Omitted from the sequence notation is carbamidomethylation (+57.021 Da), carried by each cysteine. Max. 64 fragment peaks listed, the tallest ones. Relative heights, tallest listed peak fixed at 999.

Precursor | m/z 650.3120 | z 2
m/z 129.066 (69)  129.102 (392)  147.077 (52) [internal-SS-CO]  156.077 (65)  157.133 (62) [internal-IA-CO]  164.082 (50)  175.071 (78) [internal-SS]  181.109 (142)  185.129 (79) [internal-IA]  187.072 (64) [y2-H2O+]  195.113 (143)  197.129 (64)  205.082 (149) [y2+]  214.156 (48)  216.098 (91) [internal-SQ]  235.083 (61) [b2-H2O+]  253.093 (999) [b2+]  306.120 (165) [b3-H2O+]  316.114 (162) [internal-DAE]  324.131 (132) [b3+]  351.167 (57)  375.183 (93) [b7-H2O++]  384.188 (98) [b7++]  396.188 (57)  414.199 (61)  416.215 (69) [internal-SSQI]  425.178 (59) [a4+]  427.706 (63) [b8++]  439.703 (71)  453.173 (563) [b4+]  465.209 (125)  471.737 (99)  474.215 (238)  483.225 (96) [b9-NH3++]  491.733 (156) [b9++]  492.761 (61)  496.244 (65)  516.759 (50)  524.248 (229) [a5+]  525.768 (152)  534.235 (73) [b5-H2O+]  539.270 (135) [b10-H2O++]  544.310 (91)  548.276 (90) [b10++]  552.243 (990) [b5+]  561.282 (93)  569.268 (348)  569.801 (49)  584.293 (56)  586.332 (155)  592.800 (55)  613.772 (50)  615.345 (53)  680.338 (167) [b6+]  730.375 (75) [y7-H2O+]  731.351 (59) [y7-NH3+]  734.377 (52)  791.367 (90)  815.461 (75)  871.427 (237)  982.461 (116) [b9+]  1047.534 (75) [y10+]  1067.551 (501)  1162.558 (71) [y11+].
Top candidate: HDAEVKSSQIAD 99%
Calculated monoisotopic mass: 1298.6103 Da; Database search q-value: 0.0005; Observed mass: 1298.609 Da; Order not fixed by the main ion series: A11-D12

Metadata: The sample comes from Caenorhabditis elegans. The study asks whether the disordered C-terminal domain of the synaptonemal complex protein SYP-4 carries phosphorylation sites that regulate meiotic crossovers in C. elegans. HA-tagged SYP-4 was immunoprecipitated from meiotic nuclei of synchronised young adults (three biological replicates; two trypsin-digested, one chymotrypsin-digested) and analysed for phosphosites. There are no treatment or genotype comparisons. Conditions of this sample: strain: syp-4::ha(ie29); gfp::cosa-1(meIs8); genotype: HA-tagged SYP-4, GFP-tagged COSA-1; material: meiotic nuclei from germline; time: young adult (48 hours after L1); medium: peptone-enriched nematode growth medium with E. coli OP50; treatment: bait: anti-HA antibody (SYP-4::HA); extract: anti-HA immunoprecipitation, in-gel digestion. enzyme=chymotrypsin.